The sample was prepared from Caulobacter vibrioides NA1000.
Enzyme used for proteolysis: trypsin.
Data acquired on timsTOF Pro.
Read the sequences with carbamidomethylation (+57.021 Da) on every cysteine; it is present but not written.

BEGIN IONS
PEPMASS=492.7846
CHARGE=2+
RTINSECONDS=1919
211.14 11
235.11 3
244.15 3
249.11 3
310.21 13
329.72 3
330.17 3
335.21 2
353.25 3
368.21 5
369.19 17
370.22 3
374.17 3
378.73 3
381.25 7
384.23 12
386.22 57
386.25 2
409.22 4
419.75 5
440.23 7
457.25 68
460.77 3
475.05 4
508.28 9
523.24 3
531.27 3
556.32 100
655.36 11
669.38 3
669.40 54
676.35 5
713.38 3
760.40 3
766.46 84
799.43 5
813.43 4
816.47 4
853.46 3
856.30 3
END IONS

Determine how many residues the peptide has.
10 residues.

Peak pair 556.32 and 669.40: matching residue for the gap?
Observed difference: 113.08. Matching residue: leucine or isoleucine (L/I). Residue mass: 113.08.

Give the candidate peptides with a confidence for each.
1. FAPLVAPGGR, almost certain

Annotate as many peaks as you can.
- internal PL, 211.14
- internal PLV, 310.21
- y7++, 335.21
- y4-H2O, 368.21
- y4-NH3, 369.19
- internal APLV, 381.25
- y4, 386.22
- y5-NH3, 440.23
- y5, 457.25
- y6, 556.32
- y7, 669.40
- y8, 766.46

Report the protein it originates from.
Chemotaxis protein methyltransferase (CCNA_00444, A0A0H3C6W0), residues 255 to 264.

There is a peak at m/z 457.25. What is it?
What appears at m/z 457.25 is y5, namely the last 5 residues (APGGR), charge 1+.